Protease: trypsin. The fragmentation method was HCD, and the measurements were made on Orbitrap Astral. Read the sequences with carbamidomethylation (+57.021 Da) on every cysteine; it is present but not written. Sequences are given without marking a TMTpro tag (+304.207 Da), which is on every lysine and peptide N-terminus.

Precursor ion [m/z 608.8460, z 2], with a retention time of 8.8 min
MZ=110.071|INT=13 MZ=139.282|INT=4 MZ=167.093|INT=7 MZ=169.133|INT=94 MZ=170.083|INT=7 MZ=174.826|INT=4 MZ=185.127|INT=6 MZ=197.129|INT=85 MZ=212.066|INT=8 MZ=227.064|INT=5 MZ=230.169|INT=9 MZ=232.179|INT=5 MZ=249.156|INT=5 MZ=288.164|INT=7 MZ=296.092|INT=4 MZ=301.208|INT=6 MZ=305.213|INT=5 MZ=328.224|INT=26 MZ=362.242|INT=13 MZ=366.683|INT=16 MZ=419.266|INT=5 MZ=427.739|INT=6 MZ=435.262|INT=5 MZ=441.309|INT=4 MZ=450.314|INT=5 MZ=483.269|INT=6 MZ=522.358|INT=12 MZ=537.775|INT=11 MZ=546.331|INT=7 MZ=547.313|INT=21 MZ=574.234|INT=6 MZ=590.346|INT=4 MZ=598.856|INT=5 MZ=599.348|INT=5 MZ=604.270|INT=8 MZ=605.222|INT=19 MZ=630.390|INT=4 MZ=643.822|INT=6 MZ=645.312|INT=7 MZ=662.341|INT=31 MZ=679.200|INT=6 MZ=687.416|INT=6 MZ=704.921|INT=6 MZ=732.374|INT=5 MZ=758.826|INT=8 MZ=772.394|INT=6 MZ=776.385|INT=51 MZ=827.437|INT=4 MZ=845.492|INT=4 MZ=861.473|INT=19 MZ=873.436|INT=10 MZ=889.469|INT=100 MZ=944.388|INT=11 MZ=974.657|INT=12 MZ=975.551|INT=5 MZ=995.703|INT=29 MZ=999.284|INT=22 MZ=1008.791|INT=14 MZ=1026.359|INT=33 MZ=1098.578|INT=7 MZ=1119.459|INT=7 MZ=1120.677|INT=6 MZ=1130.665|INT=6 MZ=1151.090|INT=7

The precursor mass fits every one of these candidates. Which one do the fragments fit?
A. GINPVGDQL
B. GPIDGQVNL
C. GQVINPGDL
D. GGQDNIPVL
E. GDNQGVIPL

Answer: D
b and y ions matched in the spectrum: 1 for A, 2 for B, 1 for C, 8 for D and 3 for E.

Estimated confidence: near certain
Ion assignments: y3 at 328.22; y4 at 441.31; b1 at 362.24; b2 at 419.27; b3 at 547.31; b4 at 662.34; b5 at 776.39; b6 at 889.47; b4-NH3 at 645.31; a6 at 861.47; cleaved tag at 305.21